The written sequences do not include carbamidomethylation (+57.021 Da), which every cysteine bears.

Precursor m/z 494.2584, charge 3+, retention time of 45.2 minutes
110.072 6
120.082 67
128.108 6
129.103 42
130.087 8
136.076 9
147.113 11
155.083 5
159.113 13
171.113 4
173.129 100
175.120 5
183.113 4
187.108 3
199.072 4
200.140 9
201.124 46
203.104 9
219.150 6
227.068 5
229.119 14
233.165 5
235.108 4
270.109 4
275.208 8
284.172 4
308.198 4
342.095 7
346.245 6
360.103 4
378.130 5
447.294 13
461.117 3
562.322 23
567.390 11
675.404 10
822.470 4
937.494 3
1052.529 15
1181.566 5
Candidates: {"SLVEDDFIDTAKK": "very high, 99%"}
Mods: none
Calculated mass: 1479.7457 Da
Precursor error: +5.2 ppm
Bond coverage: 11 of 12
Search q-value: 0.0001
Observed mass: 1479.753 Da
Fragment ions: 173.129 = a2, 120.082 = imm(F), 201.124 = b2, 129.103 = y1-H2O, 562.322 = y5, 1052.529 = y9, 229.119 = int. VE, 447.294 = y4, 147.113 = y1, 675.404 = y6, 200.140 = int. AK, 130.087 = y1-NH3, 275.208 = y2, 342.095 = int. EDD-H2O, 346.245 = y3, 1181.566 = y10, 378.130 = int. DDF, 360.103 = int. EDD, 822.470 = y7, 183.113 = b2-H2O, 937.494 = y8

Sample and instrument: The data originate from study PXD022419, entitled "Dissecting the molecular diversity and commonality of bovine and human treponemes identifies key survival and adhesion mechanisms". Sample conditions: organism: Treponema sp. T19; material: cell pellet. Digested with trypsin. The instrument was Q Exactive.